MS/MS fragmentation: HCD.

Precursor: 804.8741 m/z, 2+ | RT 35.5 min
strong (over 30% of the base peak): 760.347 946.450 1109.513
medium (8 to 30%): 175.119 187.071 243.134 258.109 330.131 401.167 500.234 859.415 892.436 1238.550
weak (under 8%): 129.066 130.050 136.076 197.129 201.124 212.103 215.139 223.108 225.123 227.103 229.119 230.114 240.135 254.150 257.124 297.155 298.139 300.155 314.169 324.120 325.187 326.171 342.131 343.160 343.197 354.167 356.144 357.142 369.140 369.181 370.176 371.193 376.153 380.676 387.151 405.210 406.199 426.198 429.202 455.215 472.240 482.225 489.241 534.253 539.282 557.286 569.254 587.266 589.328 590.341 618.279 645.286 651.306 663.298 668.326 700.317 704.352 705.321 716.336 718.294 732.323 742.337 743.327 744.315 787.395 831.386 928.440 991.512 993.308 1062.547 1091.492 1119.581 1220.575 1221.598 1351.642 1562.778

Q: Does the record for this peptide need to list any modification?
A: Yes, this peptide carries deamidation on Q3.

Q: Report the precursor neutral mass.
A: 1607.734 Da, i.e. (m/z − 1.00728) × 2.

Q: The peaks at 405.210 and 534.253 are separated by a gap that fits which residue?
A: A difference of 129.043 is observed; it matches glutamate (E), residue mass 129.043.

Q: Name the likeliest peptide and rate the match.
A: AGQ(deam)LEYSVPEETER, 99%

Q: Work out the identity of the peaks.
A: {"y1": 175.119, "y3": 405.210, "y4": 534.253, "y6": 760.347, "y7": 859.415, "y9": 1109.513, "y10": 1238.550, "y11": 1351.642, "b2": 129.066, "b3": 258.109, "b4": 371.193, "b5": 500.234, "b6": 663.298, "b9": 946.450, "y6-H2O": 742.337, "y6-NH3": 743.327, "y9-H2O": 1091.492, "b4-NH3": 354.167, "b5-H2O": 482.225, "b6-H2O": 645.286, "b7-H2O": 732.323, "b8-H2O": 831.386, "b9-H2O": 928.440, "a3": 230.114, "a4": 343.197, "a5": 472.240, "int. GQ(deam)": 187.071, "int. VP": 197.129, "int. Q(deam)L-CO": 215.139, "int. PE": 227.103, "int. Q(deam)L": 243.134, "int. GQ(deam)L": 300.155, "int. VPE": 326.171, "int. PEE": 356.144, "int. LEY": 406.199, "int. GQ(deam)LE": 429.202, "int. VPEE": 455.215, "imm(Y)": 136.076}

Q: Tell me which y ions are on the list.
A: y1, y3, y4, y6, y7, y9, y10 and y11.

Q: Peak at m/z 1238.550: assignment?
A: Assignment for m/z 1238.550: y10, i.e. the last 10 residues (EYSVPEETER), charge 1+.

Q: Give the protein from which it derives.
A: Protocadherin alpha-C1 (PCDHAC1, Q9H158), residues 19 to 32.

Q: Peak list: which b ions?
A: b2, b3, b4, b5, b6 and b9.